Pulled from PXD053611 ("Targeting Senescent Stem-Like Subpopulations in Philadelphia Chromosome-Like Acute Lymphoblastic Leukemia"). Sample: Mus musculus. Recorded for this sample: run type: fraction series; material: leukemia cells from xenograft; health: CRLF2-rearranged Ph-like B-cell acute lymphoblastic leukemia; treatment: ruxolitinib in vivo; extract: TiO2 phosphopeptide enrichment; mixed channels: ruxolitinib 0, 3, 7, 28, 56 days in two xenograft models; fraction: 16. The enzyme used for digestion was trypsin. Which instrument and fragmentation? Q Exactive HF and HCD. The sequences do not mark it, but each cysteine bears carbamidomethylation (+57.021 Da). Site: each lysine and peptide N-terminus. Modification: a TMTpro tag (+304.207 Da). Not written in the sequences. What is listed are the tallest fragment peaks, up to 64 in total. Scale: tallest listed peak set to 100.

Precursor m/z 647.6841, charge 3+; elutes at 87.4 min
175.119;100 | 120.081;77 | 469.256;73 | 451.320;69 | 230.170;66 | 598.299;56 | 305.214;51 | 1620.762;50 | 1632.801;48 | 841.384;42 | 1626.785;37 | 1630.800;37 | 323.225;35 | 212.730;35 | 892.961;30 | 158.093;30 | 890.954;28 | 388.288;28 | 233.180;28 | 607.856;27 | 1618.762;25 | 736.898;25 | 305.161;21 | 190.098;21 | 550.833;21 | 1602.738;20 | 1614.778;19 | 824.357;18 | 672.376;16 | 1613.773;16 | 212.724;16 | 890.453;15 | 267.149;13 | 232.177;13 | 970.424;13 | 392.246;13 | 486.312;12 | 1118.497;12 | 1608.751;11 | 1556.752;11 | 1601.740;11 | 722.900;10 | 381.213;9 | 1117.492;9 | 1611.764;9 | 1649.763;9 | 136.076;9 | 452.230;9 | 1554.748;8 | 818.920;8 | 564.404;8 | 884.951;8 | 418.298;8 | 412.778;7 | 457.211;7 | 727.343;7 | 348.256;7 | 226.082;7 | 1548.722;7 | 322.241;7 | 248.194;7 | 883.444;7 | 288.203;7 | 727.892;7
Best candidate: SKFENEEFFR (0.99)
Modified residues: only the fixed ones
Precursor mass error: +0.8 ppm
Share of listed intensity explained: 44%
Bond coverage: 8 of 9
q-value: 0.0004
Stretches of unproven order: none
Fragment matches: 175.12 is y1; 469.26 is y3; 598.30 is y4; 727.34 is y5; 841.38 is y6; 970.42 is y7; 1117.49 is y8; 392.25 is b1; 412.78 is b2^2+; 486.31 is b3^2+; 550.83 is b4^2+; 607.86 is b5^2+; 672.38 is b6^2+; 736.90 is b7^2+; 158.09 is y1-17; 305.16 is y2-17; 452.23 is y3-17; 824.36 is y6-17; 727.89 is b7-18^2+; 120.08 is imm. F; 305.21 is tag ion; 1118.50 is y8 isotope